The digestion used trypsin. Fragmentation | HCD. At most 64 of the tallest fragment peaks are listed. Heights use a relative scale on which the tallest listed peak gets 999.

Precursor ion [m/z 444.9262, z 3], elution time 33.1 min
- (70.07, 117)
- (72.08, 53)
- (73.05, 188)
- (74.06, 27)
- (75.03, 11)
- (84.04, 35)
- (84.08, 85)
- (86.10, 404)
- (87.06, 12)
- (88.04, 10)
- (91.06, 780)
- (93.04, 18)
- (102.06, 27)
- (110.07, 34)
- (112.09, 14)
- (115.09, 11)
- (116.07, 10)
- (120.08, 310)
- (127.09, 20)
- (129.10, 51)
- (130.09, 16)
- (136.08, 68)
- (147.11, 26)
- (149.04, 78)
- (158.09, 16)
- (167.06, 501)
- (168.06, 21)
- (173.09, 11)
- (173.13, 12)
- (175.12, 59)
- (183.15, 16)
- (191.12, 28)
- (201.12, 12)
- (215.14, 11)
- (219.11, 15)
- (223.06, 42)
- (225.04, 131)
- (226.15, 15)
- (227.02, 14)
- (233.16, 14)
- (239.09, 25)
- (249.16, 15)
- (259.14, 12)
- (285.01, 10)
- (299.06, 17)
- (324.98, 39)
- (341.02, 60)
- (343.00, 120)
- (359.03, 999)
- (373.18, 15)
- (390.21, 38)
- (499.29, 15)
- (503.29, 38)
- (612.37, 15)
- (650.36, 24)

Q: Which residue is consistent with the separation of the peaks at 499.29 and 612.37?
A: The step is 113.08; leucine or isoleucine (L/I) has residue mass 113.08 and matches it.

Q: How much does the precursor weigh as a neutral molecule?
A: 1331.757 Da = 3 × (m/z − 1.00728).

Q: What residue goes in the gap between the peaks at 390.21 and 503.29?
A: The spacing comes out at 113.08. That corresponds to leucine or isoleucine (L/I), residue mass 113.08.

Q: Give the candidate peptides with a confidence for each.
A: KPTATLAFLNTR (prob. 0.99)

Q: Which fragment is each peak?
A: 70.07 -> imm(P); 74.06 -> imm(T); 84.08 -> imm(K-NH3); 86.10 -> imm(L/I); 87.06 -> imm(N); 112.09 -> imm(R-NH3); 120.08 -> imm(F); 158.09 -> y(1)-NH3; 175.12 -> y(1); 226.15 -> b(2); 259.14 -> y(2)-NH3; 373.18 -> y(3)-NH3; 390.21 -> y(3); 499.29 -> b(5); 503.29 -> y(4); 612.37 -> b(6); 650.36 -> y(5)